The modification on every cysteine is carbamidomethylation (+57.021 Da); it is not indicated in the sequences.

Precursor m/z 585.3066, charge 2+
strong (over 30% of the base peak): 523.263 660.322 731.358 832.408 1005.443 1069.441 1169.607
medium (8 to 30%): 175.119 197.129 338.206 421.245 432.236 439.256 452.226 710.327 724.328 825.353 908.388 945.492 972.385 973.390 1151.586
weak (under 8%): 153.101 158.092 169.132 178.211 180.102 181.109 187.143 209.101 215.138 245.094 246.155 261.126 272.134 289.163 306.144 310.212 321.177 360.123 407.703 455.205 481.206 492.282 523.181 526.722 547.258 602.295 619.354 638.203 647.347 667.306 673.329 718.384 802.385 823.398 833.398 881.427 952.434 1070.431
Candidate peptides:
1. (pyro)-QILTAHAYNR, probability 99%
Mods: cyclisation to pyroglutamate on the N-terminus | Elemental formula: C52H80N16O15 | Monoisotopic mass: 1168.5989 Da | Precursor mass error: -0.2 ppm | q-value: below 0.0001 | Measured neutral mass: 1168.599 Da | Order not fixed by the main ion series: Q1-I2
Ions assigned:
m/z 1169.607: p+
m/z 660.322: y5+
m/z 731.358: y6+
m/z 832.408: y7+
m/z 523.263: y4+
m/z 421.245: b4-H2O+
m/z 945.492: y8+
m/z 452.226: y3+
m/z 439.256: b4+
m/z 175.119: y1+
m/z 197.129: a2+
m/z 338.206: b3+
m/z 647.347: b6+
m/z 718.384: b7+
m/z 619.354: a6+
m/z 492.282: b5-H2O+
m/z 209.101: internal AH
m/z 289.163: y2+
m/z 215.138: internal LT
m/z 310.212: a3+
m/z 187.143: internal LT-CO
m/z 181.109: internal AH-CO
m/z 321.177: b3-NH3+
m/z 158.092: y1-NH3+
m/z 407.703: y7-H2O++
m/z 272.134: y2-NH3+

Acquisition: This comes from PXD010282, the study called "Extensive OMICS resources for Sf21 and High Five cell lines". Species in the dataset: Spodoptera frugiperda and Trichoplusia ni. Sample conditions: strain: High Five; material: cells; extract: tryptic peptides, high pH reversed-phase prefractionated; method: MaxQuant Andromeda peak list, HCD FTMS. The protease used was trypsin. Fragments with a clear isotope pattern were recalculated as singly charged ions.